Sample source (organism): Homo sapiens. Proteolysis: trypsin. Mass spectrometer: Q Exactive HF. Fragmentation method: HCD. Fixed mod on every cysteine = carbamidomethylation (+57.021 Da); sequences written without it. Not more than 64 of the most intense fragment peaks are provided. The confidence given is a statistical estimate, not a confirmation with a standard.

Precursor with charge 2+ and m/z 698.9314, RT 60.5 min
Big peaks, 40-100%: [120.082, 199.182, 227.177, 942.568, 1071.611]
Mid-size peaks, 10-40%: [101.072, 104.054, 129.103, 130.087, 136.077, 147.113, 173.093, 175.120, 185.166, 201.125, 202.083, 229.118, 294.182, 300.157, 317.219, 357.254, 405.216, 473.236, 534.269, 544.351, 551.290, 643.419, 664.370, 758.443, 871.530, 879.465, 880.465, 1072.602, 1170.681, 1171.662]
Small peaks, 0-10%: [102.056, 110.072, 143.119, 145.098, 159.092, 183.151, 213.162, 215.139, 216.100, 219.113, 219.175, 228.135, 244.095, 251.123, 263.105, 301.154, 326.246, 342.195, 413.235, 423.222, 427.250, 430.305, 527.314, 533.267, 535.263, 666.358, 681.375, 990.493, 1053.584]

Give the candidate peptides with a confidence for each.
LLVEALDVNIGIK - 0.99

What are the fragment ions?
102.056 [E immonium], 129.103 [y1-H2O], 130.087 [y1-NH3], 147.113 [y1], 185.166 [int. LV-CO], 199.182 [a2], 201.125 [int. VE-CO], 213.162 [int. LV], 227.177 [b2], 228.135 [int. NI], 229.118 [int. VE], 300.157 [int. VEA], 317.219 [y3], 326.246 [b3], 430.305 [y4], 544.351 [y5], 643.419 [y6], 758.443 [y7], 871.530 [y8], 942.568 [y9], 1071.611 [y10], 1170.681 [y11]
Apparently also in the isolation window: ATSNVFAMFDQSQIQEFK/3 at m/z 697.67, with 173.093 [b2], 294.182 [y2], 473.236 [b5], 551.290 [y4], 664.370 [y5], 879.465 [y7]